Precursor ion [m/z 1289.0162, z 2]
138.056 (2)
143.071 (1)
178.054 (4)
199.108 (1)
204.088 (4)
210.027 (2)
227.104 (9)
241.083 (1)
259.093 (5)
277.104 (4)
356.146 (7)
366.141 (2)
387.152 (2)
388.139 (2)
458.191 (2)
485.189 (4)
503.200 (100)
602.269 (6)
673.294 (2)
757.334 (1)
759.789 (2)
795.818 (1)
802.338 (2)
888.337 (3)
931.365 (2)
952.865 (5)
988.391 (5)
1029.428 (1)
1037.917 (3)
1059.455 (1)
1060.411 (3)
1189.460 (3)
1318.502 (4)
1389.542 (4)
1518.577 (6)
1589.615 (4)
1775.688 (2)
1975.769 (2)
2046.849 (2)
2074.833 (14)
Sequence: REEEEEEEEEAEAGEEAVPEEE
How sure: 99%
Modified residues: none
Error: +5.2 ppm
Intensity explained: 87%
Bond coverage: 12 of 21
Species: Homo sapiens
Observed mass: 2576.018 Da
Specificity: one end was not made by the enzyme
Fragment annotation: {"277.104": "y_2", "503.200": "y_4", "602.269": "y_5", "673.294": "y_6", "802.338": "y_7", "1059.455": "y_10", "931.365": "b_7", "1060.411": "b_8", "1189.460": "b_9", "1318.502": "b_10", "1389.542": "b_11", "1518.577": "b_12", "759.789": "b_12++", "1589.615": "b_13", "1775.688": "b_15", "888.337": "b_15++", "952.865": "b_16++", "1975.769": "b_17", "2074.833": "b_18", "1037.917": "b_18++", "259.093": "y_2-H2O", "388.139": "y_3-H2O", "485.189": "y_4-H2O", "199.108": "int. PE-CO", "227.104": "int. PE", "356.146": "int. PEE", "387.152": "int. EAGE"}

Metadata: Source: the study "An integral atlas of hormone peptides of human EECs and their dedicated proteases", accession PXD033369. This sample is of Homo sapiens origin. Experimental condition: genotype: PCSK1 knockout. Peptides were produced with trypsin as the protease. Instrument = Orbitrap Exploris 480.